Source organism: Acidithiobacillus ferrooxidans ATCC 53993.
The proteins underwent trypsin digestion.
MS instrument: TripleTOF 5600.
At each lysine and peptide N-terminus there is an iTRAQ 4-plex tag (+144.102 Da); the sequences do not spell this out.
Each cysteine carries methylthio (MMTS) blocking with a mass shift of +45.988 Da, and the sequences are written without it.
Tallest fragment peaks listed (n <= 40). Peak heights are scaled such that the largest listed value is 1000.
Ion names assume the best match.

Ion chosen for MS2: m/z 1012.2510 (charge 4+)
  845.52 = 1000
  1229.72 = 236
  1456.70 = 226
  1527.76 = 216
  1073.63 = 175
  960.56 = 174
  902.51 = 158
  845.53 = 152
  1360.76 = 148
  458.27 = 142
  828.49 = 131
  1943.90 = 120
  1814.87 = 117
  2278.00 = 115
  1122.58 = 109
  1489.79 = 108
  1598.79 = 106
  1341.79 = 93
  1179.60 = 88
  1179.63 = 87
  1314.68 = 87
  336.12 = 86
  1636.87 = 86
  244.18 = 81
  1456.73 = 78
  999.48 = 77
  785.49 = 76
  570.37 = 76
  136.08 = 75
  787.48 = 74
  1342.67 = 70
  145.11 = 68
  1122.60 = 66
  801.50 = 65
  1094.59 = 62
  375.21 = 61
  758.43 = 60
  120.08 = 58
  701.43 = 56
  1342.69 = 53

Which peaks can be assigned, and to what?
845.53 is y6, 960.56 is y7, 1073.63 is y8, 1229.72 is y10, 1360.76 is y11, 1489.79 is y12, 1636.87 is y13, 244.18 is b1, 458.27 is b3, 787.48 is b5, 902.51 is b6, 1122.60 is b8, 1179.63 is b9, 1342.69 is b10, 1456.73 is b11, 1527.76 is b12, 1598.79 is b13, 1814.87 is b15, 1943.90 is b16, 828.49 is y6-NH3, 1314.68 is a10, 570.37 is internal PTKV, 136.08 is imm Y

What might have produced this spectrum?
VVDGKDGYGYNAATDEYGDMFEMGVIDPTKVTR - fairly high, 90%

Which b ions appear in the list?
b1, b3, b5, b6, b8, b9, b10, b11, b12, b13, b15 and b16.